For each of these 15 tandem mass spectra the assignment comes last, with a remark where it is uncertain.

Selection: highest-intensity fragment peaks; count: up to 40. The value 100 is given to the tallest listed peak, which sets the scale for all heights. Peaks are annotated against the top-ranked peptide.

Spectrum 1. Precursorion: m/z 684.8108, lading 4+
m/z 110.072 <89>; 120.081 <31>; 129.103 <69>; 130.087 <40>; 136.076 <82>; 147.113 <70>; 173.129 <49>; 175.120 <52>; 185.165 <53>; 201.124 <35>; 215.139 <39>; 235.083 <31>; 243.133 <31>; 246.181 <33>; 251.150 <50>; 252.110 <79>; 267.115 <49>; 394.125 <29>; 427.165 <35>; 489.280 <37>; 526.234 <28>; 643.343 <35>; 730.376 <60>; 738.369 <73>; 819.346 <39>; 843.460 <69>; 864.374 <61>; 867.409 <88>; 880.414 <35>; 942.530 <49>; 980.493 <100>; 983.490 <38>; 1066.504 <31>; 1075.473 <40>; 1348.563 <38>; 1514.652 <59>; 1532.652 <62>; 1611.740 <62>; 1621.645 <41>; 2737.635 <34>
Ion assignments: 147.113 is y1, 246.181 is y2, 173.129 is y3^2, 738.369 is y6, 867.409 is y7, 980.493 is y8, 252.110 is b2, 129.103 is y1-18, 130.087 is y1-17, 235.083 is b2-17, 394.125 is b3-18, 110.072 is Imm-H, 136.076 is Imm-Y
Sequence: NHC(cam)AAH(ox)YTPNTGDTTVLEYDDVVK
Est. probability: 25%
Other contenders: NHC(cam)AAHYTP(ox)NTGDTTVLEYDDVVK (10%); something unlisted (65%)
The doubt is over which residue is modified.

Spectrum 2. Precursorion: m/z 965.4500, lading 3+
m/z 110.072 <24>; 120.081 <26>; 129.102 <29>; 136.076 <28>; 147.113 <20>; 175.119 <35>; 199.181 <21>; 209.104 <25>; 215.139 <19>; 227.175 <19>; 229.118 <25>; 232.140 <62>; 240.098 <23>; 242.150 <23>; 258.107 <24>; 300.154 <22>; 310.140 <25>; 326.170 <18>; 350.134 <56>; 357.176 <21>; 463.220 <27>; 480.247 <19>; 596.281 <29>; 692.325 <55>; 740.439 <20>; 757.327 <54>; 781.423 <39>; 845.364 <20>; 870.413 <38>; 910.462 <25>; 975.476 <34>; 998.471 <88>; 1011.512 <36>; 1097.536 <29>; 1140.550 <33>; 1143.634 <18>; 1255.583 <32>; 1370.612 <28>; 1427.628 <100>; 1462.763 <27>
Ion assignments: 175.119 is y1, 232.140 is y2, 781.423 is y7, 910.462 is y8, 1011.512 is y9, 1140.550 is y10, 1255.583 is y11, 1370.612 is y12, 1427.628 is y13, 209.104 is b2, 757.327 is b7, 870.413 is b8, 998.471 is b9, 1097.536 is b10, 229.118 is int. VE, 240.098 is int. EQ-18, 242.150 is int. LQ, 258.107 is int. EQ, 357.176 is int. NEL, 110.072 is Imm-H, 120.081 is Imm-F, 136.076 is Imm-Y
Sequence: AHFTGNELQVEQLGN(deam)DETESSYLVGR
Est. probability: 90%
Other contenders: none
Theoretical neutral mass: 2893.3366 Da

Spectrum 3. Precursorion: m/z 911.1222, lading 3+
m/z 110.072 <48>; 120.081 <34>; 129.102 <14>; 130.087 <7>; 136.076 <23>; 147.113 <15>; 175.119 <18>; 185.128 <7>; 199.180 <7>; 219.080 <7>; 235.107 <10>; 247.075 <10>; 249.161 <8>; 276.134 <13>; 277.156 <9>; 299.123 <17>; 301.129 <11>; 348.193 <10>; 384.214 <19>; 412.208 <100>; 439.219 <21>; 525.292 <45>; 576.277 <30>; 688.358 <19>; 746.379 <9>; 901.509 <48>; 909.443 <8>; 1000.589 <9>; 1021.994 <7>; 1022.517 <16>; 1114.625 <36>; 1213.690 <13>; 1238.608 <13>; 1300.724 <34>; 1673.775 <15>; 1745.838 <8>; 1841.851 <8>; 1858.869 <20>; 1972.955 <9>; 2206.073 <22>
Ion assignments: 175.119 is y1, 901.509 is y8, 1000.589 is y9, 1114.625 is y10, 1213.690 is y11, 1300.724 is y12, 439.219 is b7-17^2, 120.081 is Imm-F, 136.076 is Imm-Y
Sequence: EGLFQYRN(deam)M(ox)FQSVNVGSLEQVIR
Est. probability: 55%
Other contenders: EGLFQ(deam)YRNM(ox)FQSVNVGSLEQVIR (20%); EGLFQYRNM(ox)FQ(deam)SVNVGSLEQVIR (10%)

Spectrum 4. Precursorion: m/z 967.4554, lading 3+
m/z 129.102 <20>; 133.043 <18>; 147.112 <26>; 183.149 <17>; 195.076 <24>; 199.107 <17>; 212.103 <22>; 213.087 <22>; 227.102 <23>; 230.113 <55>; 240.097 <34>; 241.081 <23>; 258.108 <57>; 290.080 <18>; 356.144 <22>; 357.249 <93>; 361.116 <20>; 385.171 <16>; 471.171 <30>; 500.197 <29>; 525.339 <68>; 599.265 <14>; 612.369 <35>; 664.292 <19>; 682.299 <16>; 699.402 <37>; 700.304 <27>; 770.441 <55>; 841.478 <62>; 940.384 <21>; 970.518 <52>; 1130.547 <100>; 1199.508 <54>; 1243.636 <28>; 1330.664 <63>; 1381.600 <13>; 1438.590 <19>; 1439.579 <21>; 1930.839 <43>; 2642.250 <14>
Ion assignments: 147.112 is y1, 357.249 is y3, 525.339 is y5, 612.369 is y6, 699.402 is y7, 770.441 is y8, 841.478 is y9, 970.518 is y10, 1130.547 is y11, 1243.636 is y12, 1330.664 is y13, 2642.250 is y25, 258.108 is b2, 129.102 is y1-18, 240.097 is b2-18, 241.081 is b2-17, 940.384 is b8-17, 1438.590 is b13-18, 1439.579 is b13-17, 230.113 is a2, 199.107 is int. TP, 227.102 is int. EP, 290.080 is int. C(cam)E, 356.144 is int. EPE, 361.116 is int. C(cam)EA, 385.171 is int. PTAD, 471.171 is int. PEED, 500.197 is int. PTADD, 599.265 is int. PEEDK, 133.043 is Imm-C(cam)
Sequence: QEPEEDKTPTADDISLC(cam)EAASSPAPIK at M+1
Est. probability: 90%
Other contenders: none
Theoretical neutral mass: 2898.3441 Da

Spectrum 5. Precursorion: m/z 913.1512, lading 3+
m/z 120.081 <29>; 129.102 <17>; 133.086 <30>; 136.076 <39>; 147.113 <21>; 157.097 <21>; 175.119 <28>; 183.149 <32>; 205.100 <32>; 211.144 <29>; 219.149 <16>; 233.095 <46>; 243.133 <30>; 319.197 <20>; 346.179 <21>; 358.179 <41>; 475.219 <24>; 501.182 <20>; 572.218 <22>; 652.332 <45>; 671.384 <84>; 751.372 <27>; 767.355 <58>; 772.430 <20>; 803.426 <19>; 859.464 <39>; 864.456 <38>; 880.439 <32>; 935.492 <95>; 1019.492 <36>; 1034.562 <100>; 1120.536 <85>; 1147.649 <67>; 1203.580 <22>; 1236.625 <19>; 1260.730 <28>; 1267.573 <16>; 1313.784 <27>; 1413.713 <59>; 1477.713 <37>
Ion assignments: 175.119 is y1, 671.384 is y6, 772.430 is y7, 751.372 is b8, 864.456 is b9, 935.492 is b10, 1034.562 is b11, 1147.649 is b12, 1260.730 is b13, 346.179 is int. LMT
Sequence: DSVLAHGALAVLLPLMTC(cam)TTPASQLR at M+2
Est. probability: 90%
Other contenders: none
Theoretical neutral mass: 2734.4510 Da

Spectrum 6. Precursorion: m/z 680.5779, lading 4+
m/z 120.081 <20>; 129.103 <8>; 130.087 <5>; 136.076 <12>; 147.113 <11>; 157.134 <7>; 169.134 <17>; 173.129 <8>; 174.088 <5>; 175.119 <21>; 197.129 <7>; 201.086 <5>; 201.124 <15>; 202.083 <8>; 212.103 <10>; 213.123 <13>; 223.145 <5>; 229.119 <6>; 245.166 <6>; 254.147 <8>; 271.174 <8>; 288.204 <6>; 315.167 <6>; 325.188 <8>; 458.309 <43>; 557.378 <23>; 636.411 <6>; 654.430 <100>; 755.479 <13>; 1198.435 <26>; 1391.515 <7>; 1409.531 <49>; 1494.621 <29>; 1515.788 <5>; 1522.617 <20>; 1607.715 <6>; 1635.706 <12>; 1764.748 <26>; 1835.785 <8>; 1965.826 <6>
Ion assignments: 175.119 is y1, 288.204 is y2, 458.309 is y4, 557.378 is y5, 654.430 is y6, 755.479 is y7, 202.083 is b2, 315.167 is b3, 1198.435 is b11, 1409.531 is b13, 1522.617 is b14, 1635.706 is b15, 1764.748 is b16, 1835.785 is b17, 271.174 is y2-17, 1391.515 is b13-18, 174.088 is a2, 1494.621 is a14, 1607.715 is a15, 169.134 is int. PV-28, 173.129 is int. SL-28, 197.129 is int. PV, 201.086 is int. EA, 201.124 is int. SL, 212.103 is int. PN, 325.188 is int. PNI
Sequence: NSLSGC(cam)SIEPDPNILEAETPVGLIR and a calcium ion in place of two protons (+37.947 Da), position not fixed by the fragments
Est. probability: 90%
Other contenders: none

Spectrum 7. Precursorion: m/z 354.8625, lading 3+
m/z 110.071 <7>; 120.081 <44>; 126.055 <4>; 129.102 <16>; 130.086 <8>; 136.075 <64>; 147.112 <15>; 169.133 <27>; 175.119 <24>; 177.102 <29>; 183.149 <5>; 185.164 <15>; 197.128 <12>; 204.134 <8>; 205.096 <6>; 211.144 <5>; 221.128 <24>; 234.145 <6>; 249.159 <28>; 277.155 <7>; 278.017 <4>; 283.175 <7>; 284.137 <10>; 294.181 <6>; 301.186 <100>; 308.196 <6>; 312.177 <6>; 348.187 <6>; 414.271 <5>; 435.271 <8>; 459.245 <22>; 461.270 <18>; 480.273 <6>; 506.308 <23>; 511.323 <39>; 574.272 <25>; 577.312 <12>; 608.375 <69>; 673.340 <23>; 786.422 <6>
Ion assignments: 175.119 is y1, 312.177 is y2, 459.245 is y3, 574.272 is y4, 673.340 is y5, 786.422 is y6, 277.155 is b2, 249.159 is a2, 110.071 is Imm-H, 120.081 is Imm-F, 136.075 is Imm-Y
Sequence: LYLVDFHR
Est. probability: 99%
Other contenders: none
Theoretical neutral mass: 1061.5658 Da; Termini: one end was not made by the enzyme

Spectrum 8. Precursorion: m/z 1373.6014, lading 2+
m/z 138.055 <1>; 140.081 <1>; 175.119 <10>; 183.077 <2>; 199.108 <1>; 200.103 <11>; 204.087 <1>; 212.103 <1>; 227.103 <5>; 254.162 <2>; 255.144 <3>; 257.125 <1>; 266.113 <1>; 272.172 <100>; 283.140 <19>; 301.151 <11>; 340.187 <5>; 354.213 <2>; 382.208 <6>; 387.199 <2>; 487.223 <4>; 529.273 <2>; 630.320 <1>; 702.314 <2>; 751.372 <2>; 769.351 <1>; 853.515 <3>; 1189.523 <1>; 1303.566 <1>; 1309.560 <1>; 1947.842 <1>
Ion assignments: 175.119 is y1, 272.172 is y2, 387.199 is y3, 529.273 is y5, 630.320 is y6, 200.103 is b2, 301.151 is b3, 254.162 is y2-18, 255.144 is y2-17, 183.077 is b2-17, 283.140 is b3-18, 382.208 is b4-18, 199.108 is int. PE-28, 227.103 is int. PE, 340.187 is int. PEL, 487.223 is int. PELM(ox), 702.314 is int. PELM(ox)SQ
Sequence: AQTVPELM(ox)SQM(diox)FNSQNMMTAADPR
Est. probability: 10%
Other contenders: AQTVPELMSQM(ox)FNSQNM(diox)MTAADPR (5%); AQTVPELM(ox)SQMFNSQNM(diox)MTAADPR (5%); AQTVPELM(ox)SQMFNSQNMM(diox)TAADPR (5%); something unlisted (75%)
The doubt is over which residue is modified.

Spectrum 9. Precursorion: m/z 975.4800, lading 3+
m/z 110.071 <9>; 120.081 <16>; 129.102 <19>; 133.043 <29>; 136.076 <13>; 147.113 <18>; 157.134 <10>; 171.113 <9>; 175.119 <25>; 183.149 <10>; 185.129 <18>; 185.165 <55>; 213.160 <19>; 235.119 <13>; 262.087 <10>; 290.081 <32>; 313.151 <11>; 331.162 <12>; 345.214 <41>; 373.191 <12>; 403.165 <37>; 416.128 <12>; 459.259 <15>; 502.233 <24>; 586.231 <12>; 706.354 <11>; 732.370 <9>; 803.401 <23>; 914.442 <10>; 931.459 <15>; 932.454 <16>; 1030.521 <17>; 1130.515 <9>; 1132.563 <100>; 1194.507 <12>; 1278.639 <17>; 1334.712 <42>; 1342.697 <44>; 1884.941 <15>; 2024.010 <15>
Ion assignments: 147.113 is y1, 345.214 is y3, 459.259 is y4, 732.370 is y6, 803.401 is y7, 932.454 is y8, 1194.507 is y10, 2024.010 is y18, 213.160 is b2, 373.191 is b3, 502.233 is b4, 129.102 is y1-18, 914.442 is y8-18, 1130.515 is y10-64, 185.165 is a2, 313.151 is int. NPT, 403.165 is int. IC(cam)E, 110.071 is Imm-H, 133.043 is Imm-C(cam)
Sequence: VIC(cam)ELVDAPHQGLIAIM(ox)DEAC(cam)LNPTK at M+1
Est. probability: 35%
Other contenders: VIC(cam)ELVDAPHQGIIAIM(ox)DEAC(cam)LNPTK at M+1 (35%); VIC(cam)ELVDAPHQ(deam)GLIAIM(ox)DEAC(cam)LNPTK (15%)

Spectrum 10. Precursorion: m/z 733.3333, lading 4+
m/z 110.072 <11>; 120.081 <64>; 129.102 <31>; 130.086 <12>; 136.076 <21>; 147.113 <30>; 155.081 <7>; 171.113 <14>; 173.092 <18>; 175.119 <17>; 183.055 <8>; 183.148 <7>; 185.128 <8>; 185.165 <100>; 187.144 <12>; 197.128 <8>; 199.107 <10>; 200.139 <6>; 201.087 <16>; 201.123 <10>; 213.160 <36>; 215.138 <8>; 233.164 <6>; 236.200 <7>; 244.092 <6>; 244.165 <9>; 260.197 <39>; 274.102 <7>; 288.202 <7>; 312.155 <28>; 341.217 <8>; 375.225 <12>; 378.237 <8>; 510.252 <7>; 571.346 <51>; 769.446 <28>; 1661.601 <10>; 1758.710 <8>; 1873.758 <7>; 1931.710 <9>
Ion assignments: 147.113 is y1, 260.197 is y2, 375.225 is y3, 571.346 is y5, 769.446 is y7, 213.160 is b2, 1873.758 is b17, 129.102 is y1-18, 130.086 is y1-17, 185.165 is a2, 171.113 is int. AV, 173.092 is int. AE-28, 185.128 is int. IA, 187.144 is int. LT-28, 197.128 is int. PV, 199.107 is int. PT, 201.087 is int. AE, 215.138 is int. LT, 274.102 is int. SDA, 312.155 is int. PVD, 510.252 is int. PTPVD, 120.081 is Imm-F
Sequence: VIAESDAVQEFLTDSDDSSNPTPVDLK with a calcium ion in place of two protons (+37.947 Da); the site is not settled
Est. probability: 40%
Other contenders: something unlisted (60%)

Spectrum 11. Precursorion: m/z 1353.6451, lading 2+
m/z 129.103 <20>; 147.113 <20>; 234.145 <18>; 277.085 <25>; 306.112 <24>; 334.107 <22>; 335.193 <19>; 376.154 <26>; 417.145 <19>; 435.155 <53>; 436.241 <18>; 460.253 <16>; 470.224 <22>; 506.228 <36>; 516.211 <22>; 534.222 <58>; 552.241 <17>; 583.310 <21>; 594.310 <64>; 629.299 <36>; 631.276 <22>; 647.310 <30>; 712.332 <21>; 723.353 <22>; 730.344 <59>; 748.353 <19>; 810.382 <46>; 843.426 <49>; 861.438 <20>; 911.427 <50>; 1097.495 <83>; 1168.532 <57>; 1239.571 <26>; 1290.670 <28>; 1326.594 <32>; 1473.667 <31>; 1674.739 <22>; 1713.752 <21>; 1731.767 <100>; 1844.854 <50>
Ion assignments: 147.113 is y1, 234.145 is y2, 335.193 is y3, 436.241 is y4, 594.310 is y6, 723.353 is y7, 810.382 is y8, 911.427 is y9, 1097.495 is y11, 1168.532 is y12, 1239.571 is y13, 1326.594 is y14, 1473.667 is y15, 1674.739 is y17, 1731.767 is y18, 1844.854 is y19, 306.112 is b3, 435.155 is b4, 534.222 is b5, 647.310 is b6, 748.353 is b7, 861.438 is b8, 129.103 is y1-18, 1713.752 is y18-18, 417.145 is b4-18, 470.224 is b5-64, 516.211 is b5-18, 583.310 is b6-64, 629.299 is b6-18, 730.344 is b7-18, 843.426 is b8-18, 506.228 is a5, 277.085 is int. M(ox)E, 334.107 is int. GM(ox)E, 376.154 is int. M(ox)EV
Sequence: TGM(ox)EVLTLLGNSFSAAGETSEGTTTSK at M+1
Est. probability: 99%
Other contenders: none
Theoretical neutral mass: 2704.2749 Da

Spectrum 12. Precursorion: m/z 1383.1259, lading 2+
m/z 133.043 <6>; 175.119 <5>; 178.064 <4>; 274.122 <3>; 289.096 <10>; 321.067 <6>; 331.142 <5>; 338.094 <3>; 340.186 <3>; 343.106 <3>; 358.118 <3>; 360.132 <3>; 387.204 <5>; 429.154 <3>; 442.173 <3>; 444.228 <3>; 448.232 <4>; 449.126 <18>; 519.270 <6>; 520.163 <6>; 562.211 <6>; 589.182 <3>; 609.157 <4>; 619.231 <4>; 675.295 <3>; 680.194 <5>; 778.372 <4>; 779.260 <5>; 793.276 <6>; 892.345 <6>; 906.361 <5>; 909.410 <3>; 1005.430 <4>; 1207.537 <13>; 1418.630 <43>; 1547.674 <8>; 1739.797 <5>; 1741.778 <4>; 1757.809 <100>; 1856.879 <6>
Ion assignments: 175.119 is y1, 448.232 is y3, 519.270 is y4, 778.372 is y6, 909.410 is y7, 1207.537 is y10, 1418.630 is y12, 1547.674 is y13, 1757.809 is y15, 1856.879 is y16, 387.204 is b3, 675.295 is b5, 906.361 is b7, 1005.430 is b8, 1739.797 is b15, 274.122 is int. LC(cam), 289.096 is int. C(cam)Q, 321.067 is int. C(cam)C(cam), 331.142 is int. C(cam)AV, 340.186 is int. PIE, 360.132 is int. QC(cam)A, 444.228 is int. VAC(cam)L, 449.126 is int. C(cam)C(cam)Q, 520.163 is int. C(cam)QC(cam)A, 562.211 is int. LC(cam)C(cam)Q, 609.157 is int. C(cam)C(cam)QC(cam), 133.043 is Imm-C(cam)
Sequence: ILC(cam)C(cam)QC(cam)AVPIEPNPSNMC(cam)VAC(cam)LR at M+3
Est. probability: 99%
Other contenders: none
Theoretical neutral mass: 2761.2301 Da

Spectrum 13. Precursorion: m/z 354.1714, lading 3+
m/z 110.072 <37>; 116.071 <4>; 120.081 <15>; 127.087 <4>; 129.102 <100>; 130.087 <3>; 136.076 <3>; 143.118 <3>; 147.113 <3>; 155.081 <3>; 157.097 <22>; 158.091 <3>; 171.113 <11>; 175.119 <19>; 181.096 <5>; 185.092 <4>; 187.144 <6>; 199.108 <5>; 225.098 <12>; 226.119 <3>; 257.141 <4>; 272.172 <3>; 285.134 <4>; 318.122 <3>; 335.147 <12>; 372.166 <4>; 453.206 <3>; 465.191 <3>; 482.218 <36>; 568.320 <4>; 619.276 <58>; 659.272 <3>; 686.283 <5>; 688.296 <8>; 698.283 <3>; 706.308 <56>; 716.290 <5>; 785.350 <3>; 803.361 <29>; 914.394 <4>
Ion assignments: 175.119 is y1, 335.147 is y2, 482.218 is y3, 619.276 is y4, 706.308 is y5, 803.361 is y6, 157.097 is b2, 158.091 is y1-17, 318.122 is y2-17, 465.191 is y3-17, 688.296 is y5-18, 785.350 is y6-18, 129.102 is a2, 171.113 is int. TP-28, 181.096 is int. TP-18, 185.092 is int. PS, 199.108 is int. TP, 225.098 is int. SH, 257.141 is int. HF-28, 285.134 is int. HF, 372.166 is int. SHF, 110.072 is Imm-H, 120.081 is Imm-F
Sequence: GVTPSHFC(cam)R
Est. probability: 99%
Other contenders: none
Theoretical neutral mass: 1059.4920 Da; Termini: one end was not made by the enzyme

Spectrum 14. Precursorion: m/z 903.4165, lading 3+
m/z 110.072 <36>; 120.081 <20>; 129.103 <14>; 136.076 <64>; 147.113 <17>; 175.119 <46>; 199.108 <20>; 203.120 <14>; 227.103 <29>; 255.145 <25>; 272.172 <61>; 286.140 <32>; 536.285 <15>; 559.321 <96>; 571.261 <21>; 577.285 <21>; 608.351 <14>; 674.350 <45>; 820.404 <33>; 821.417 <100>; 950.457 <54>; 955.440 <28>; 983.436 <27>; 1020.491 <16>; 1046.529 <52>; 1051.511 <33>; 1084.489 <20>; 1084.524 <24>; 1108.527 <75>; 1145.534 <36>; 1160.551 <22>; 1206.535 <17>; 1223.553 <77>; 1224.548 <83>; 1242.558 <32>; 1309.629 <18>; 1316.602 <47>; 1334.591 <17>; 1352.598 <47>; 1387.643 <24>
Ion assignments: 175.119 is y1, 272.172 is y2, 559.321 is y5, 674.350 is y6, 821.417 is y7, 950.457 is y8, 1051.511 is y9, 1108.527 is y10, 1223.553 is y11, 1352.598 is y12, 286.140 is b3, 536.285 is b5, 983.436 is b8, 1084.489 is b9, 571.261 is b10^2, 1242.558 is b11, 255.145 is y2-17, 1206.535 is y11-17, 1334.591 is y12-18, 1316.602 is y23-18^2, 1020.491 is b9-64, 1224.548 is b11-18, 955.440 is a8, 110.072 is Imm-H, 120.081 is Imm-F, 136.076 is Imm-Y
Sequence: GDLLHM(ox)HYTGTLEDGTEFDSSIPR at M+1
Est. probability: 95%
Other contenders: none
Theoretical neutral mass: 2706.2232 Da

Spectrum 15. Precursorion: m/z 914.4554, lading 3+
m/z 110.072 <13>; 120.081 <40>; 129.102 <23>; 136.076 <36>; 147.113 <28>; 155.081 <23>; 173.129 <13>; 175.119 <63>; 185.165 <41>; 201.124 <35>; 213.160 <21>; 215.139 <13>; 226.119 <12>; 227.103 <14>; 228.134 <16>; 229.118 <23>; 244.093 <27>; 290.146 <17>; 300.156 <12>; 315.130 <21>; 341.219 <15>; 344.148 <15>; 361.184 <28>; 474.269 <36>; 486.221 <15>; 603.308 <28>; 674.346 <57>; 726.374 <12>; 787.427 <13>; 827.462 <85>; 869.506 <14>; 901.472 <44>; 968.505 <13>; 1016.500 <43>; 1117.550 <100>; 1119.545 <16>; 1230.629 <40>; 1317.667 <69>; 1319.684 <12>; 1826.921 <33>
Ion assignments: 175.119 is y1, 290.146 is y2, 361.184 is y3, 474.269 is y4, 603.308 is y5, 674.346 is y6, 787.427 is y7, 901.472 is y8, 1016.500 is y9, 1117.550 is y10, 1230.629 is y11, 1317.667 is y12, 213.160 is b2, 341.219 is b3, 726.374 is b7, 968.505 is b9, 185.165 is a2, 155.081 is int. GP, 173.129 is int. SL-28, 201.124 is int. SL, 215.139 is int. LT, 226.119 is int. PGA, 228.134 is int. VQ, 244.093 is int. QD, 300.156 is int. ELG, 315.130 is int. QDA
Sequence: LVQDAQAELGN(deam)GPGASLTDNLAELADR at M+2
Est. probability: 90%
Other contenders: none
Theoretical neutral mass: 2738.3359 Da

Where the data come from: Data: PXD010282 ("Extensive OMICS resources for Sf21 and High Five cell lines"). The study covers Spodoptera frugiperda and Trichoplusia ni. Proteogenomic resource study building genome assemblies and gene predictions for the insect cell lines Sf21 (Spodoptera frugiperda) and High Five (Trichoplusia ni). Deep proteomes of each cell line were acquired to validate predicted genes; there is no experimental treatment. Protein cleavage by trypsin. Fragment m/z values are singly charged equivalents where a charge could be assigned, and as recorded otherwise.